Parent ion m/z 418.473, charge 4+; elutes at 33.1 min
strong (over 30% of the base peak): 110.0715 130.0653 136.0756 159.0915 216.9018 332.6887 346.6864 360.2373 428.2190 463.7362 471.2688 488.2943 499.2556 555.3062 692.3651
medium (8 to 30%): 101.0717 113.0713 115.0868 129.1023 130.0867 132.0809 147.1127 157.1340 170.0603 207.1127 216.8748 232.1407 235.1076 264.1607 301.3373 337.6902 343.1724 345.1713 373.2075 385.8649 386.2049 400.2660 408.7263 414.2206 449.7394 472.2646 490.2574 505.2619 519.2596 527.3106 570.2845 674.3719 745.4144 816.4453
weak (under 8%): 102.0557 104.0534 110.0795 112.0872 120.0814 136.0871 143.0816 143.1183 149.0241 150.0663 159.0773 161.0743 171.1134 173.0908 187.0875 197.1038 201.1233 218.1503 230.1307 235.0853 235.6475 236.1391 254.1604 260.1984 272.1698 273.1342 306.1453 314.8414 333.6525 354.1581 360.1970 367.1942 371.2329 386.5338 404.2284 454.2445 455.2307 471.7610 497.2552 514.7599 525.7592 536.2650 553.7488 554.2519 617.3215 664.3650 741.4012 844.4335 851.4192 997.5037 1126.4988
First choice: GMRPLHYAAWQGRK (confidence 99%)
Mods: none
Elemental formula: C75H115N25O17S
Theoretical neutral mass: 1669.8623 Da
Share of listed intensity explained: 61%
Measured neutral mass: 1669.863 Da
Order taken from the database: G1-R3, P4-L5, G12-R13
Fragment assignments: 101.0717 = Imm-Q, 104.0534 = Imm-M, 110.0715 = Imm-H, 112.0872 = Imm-R-NH3, 115.0868 = int(AA-CO), 129.1023 = y1-H2O, 130.0867 = y1-NH3, 136.0756 = Imm-Y, 143.0816 = int(AA), 147.1127 = y1, 159.0915 = Imm-W, 161.0743 = a2, 173.0908 = b3++, 207.1127 = int(YA-CO), 235.1076 = int(YA), 236.1391 = y4-NH3++, 254.1604 = int(RP), 306.1453 = int(YAA), 337.6902 = y5++, 345.1713 = b3, 346.6864 = b6++, 360.2373 = y3, 373.2075 = y6++, 408.7263 = y7++, 414.2206 = precursor-NH3++++, 428.2190 = b7++, 463.7362 = b8++, 471.2688 = y4-NH3, 488.2943 = y4, 490.2574 = y8++, 499.2556 = b9++, 527.3106 = a5, 555.3062 = b5, 674.3719 = y5, 692.3651 = b6, 745.4144 = y6, 816.4453 = y7, 997.5037 = b9

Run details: Organism of origin: Mus musculus. Sample details: strain: C57BL/10J; extract: SDS lysate, MED FASP LysC and trypsin digest. Enzymatic digestion was performed using trypsin. The spectra come from Q Exactive HF, and fragmentation was by HCD.